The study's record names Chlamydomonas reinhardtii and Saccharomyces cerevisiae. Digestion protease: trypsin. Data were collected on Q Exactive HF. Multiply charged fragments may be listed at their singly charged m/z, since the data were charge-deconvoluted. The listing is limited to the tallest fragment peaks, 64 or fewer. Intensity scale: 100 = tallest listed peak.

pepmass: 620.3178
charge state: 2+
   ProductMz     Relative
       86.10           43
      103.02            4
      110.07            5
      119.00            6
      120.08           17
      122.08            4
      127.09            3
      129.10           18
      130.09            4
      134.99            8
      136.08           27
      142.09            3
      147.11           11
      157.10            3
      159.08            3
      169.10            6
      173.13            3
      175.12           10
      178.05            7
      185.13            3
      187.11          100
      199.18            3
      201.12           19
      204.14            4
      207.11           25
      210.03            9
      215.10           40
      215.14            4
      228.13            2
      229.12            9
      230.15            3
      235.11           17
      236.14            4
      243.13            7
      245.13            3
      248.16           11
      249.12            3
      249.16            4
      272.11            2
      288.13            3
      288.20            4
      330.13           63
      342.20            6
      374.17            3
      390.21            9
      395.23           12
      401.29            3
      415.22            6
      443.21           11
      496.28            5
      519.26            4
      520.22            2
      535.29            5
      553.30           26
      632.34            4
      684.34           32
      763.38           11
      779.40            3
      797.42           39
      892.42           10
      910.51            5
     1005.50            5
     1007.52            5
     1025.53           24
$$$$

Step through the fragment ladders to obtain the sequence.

The uncharged mass of the precursor at m/z 620.3178 (2+) is 1238.621 Da.

y series from the C-terminal end, starting value H2O + H+ (19.018):
y1 147.11: +128.09 = K
y2 248.16: +101.05 = T
y3 395.23: +147.07 = F
y4 496.28: +101.05 = T
y5 553.30: +57.02 = G
y6 684.34: +131.04 = M
y7 797.42: +113.08 = L/I
y8 910.51: +113.09 = L/I
y9 1025.53: +115.02 = D
Spacing between the final y ion and MH+: 214.10 = a gap that fits D + V (order open)

b series, reading in from the N-terminus, initial value a proton (1.007):
b2 215.10: +214.09 = a gap that fits D + V (order open)
b3 330.13: +115.03 = D
b4 443.21: +113.08 = L/I

These singly charged ions give only part of the sequence: (214.09 Da)DLLMGTFTK. Leu and Ile weigh the same, so both are written L.

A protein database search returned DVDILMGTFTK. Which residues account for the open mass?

Gap 214.09 -> DV (214.095)
The peptide's calculated mass is 1238.622 Da.

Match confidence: 99%
Matched peaks: 187.11 = a2, 330.13 = b3, 86.10 = imm. L/I, 215.10 = b2, 797.42 = y7, 684.34 = y6, 553.30 = y5, 1025.53 = y9, 201.12 = int. DI-CO, 129.10 = y1-H2O, 120.08 = imm. F, 395.23 = y3, 248.16 = y2, 147.11 = y1, 443.21 = b4, 390.21 = y7-H2O 2+, 229.12 = int. DI, 415.22 = a4, 342.20 = int. DIL, 910.51 = y8, 1007.52 = y9-H2O, 535.29 = y5-H2O, 496.28 = y4, 130.09 = y1-NH3, 245.13 = int. LM, 249.12 = int. TF, 159.08 = int. GT, 230.15 = y2-H2O